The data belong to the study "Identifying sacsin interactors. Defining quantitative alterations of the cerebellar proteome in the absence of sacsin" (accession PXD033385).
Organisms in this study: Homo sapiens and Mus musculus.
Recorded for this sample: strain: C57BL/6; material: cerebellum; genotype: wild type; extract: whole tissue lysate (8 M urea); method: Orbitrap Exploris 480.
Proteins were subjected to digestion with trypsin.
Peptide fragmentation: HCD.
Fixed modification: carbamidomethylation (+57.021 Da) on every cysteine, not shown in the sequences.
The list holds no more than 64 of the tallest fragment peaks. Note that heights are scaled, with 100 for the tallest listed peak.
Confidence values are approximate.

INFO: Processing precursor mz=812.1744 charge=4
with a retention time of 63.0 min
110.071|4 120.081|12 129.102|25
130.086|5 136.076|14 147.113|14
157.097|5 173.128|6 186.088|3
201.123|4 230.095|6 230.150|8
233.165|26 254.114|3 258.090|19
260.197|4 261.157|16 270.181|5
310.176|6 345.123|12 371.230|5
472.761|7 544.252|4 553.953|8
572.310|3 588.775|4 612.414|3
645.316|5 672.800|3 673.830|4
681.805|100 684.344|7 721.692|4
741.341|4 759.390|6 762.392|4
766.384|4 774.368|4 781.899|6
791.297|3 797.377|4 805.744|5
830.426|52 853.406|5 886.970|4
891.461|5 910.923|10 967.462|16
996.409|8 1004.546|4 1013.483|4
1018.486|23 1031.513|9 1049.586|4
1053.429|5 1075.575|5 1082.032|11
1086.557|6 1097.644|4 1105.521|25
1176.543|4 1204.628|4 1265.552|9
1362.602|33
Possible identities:
* TVEEGAETPVYLALLPPDATEPHGQLVRDK (90%)
PTMs: none
Molecular formula: C144H229N37O48
Monoisotopic mass: 3244.6616 Da
Precursor mass error: +2.1 ppm
Backbone bonds with an ion: 8 of 29
Protein's organism: Mus musculus
Observed mass: 3244.668 Da
Assigned peaks: 830.426 (y15^2); 129.102 (y1-H2O); 136.076 (immonium Y); 147.113 (y1); 553.953 (y15^3); 173.128 (a2); 781.899 (y14^2); 130.086 (y1-NH3); 1013.483 (b10); 886.970 (y16^2); 1049.586 (y9); 1176.543 (b11); 201.123 (b2); 110.071 (immonium H)
Probable co-eluting peptide: FIPCSPFSDYVYK (2+), giving 310.176 (y2); 572.310 (y4); 774.368 (y6); 1018.486 (y8); 1105.521 (y9); 1265.552 (y10); 1362.602 (y11)